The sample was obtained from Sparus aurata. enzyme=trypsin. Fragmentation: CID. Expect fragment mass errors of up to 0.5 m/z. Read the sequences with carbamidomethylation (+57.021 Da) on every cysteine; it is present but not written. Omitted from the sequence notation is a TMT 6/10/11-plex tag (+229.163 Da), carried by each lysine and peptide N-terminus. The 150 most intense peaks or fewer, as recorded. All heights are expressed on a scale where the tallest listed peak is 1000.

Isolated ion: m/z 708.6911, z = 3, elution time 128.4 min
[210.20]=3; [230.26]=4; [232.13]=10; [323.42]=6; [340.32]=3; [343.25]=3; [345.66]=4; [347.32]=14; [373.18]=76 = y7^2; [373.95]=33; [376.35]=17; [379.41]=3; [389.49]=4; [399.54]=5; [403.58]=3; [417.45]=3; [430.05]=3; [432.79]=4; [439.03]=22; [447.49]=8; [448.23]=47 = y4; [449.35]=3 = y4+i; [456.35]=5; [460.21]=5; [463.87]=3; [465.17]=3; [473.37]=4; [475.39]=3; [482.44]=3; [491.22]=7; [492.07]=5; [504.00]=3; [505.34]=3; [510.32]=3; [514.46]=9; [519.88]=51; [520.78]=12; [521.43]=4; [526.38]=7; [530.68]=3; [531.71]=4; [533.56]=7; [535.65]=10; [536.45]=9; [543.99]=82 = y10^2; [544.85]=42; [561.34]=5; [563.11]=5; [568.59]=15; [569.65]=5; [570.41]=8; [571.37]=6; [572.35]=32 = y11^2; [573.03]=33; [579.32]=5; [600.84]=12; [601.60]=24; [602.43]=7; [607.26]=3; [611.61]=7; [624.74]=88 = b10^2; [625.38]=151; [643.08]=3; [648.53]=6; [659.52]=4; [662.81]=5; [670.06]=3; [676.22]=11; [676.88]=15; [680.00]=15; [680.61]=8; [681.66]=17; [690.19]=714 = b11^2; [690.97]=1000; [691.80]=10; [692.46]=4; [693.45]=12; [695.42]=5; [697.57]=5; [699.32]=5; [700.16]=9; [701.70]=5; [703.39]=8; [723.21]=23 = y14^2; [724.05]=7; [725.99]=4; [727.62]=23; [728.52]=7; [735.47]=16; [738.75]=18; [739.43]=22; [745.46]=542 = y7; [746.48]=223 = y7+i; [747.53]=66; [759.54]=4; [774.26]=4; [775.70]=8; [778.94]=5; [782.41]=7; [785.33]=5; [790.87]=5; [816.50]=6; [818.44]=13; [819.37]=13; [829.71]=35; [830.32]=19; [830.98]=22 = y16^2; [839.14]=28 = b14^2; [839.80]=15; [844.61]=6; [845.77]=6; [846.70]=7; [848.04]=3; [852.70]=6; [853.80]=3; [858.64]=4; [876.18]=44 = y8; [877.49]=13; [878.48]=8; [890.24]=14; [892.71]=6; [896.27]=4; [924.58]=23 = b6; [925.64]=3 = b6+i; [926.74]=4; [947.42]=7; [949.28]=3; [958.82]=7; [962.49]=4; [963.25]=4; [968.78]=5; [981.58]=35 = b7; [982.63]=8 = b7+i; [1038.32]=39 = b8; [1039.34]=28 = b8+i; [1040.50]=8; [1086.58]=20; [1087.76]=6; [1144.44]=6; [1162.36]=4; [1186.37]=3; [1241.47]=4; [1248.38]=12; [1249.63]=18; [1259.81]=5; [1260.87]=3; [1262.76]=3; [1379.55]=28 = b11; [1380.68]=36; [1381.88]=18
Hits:
1) SFSEPFGGPLMPSITDGR (confidence 99%)
Chemical formula: C92[13C]4H147N22[15N]O29S | Monoisotopic mass: 2123.0560 Da | Intensity explained: 47% | Cleavages seen: 8 of 17 | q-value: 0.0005 | From protein: Myeloid leukemia factor 1 (MLF1, A0A671WHC9) | Residues: 33-50 | Neutral mass: 2123.051 Da | Residues whose order the peaks leave open: S1-F2, S3-E4, P5-F6, P9-L10, P12-I14, T15-R18